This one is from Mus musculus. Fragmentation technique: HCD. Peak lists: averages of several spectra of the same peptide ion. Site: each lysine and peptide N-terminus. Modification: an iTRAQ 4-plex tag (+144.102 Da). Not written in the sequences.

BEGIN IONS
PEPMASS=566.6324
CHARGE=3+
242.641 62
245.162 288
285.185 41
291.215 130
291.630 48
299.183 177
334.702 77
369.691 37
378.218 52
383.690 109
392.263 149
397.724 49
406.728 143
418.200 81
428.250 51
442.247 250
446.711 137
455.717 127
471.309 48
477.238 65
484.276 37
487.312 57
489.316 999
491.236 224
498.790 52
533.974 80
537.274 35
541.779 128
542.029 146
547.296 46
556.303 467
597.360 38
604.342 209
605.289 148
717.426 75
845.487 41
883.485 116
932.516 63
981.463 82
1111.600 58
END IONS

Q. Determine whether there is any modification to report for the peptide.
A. Yes, it is modified: phosphorylation on S4.

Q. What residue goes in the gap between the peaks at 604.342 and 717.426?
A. gap=113.084; residue=leucine or isoleucine (L/I); residue mass=113.084

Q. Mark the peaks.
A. 291.215 [y1 +K] | 392.263 [y2 +T] | 489.316 [y3 +P] | 245.162 [y3^2] | 604.342 [y4 +D] | 717.426 [y5 +L] | 845.487 [y7 +GA] | 932.516 [y8 +S] | 291.630 [b4^2] | 383.690 [b6^2 +LA] | 455.717 [b8^2 +SG] | 981.463 [b9 +A] | 491.236 [b9^2] | 605.289 [b11^2 +LD] | 471.309 [y3-H2O] | 484.276 [b4-H3PO4] | 242.641 [b4-H3PO4^2] | 597.360 [b5-H3PO4] | 299.183 [b5-H3PO4^2] | 334.702 [b6-H3PO4^2] | 378.218 [b7-H3PO4^2] | 418.200 [b7-H2O^2] | 406.728 [b8-H3PO4^2] | 446.711 [b8-H2O^2] | 883.485 [b9-H3PO4] | 442.247 [b9-H3PO4^2] | 498.790 [b10-H3PO4^2] | 1111.600 [b11-H3PO4] | 556.303 [b11-H3PO4^2] | 533.974 [p-H3PO4^3]

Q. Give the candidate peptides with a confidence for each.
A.
- GRGS[+79.9663]LASGALDPTK (0.99)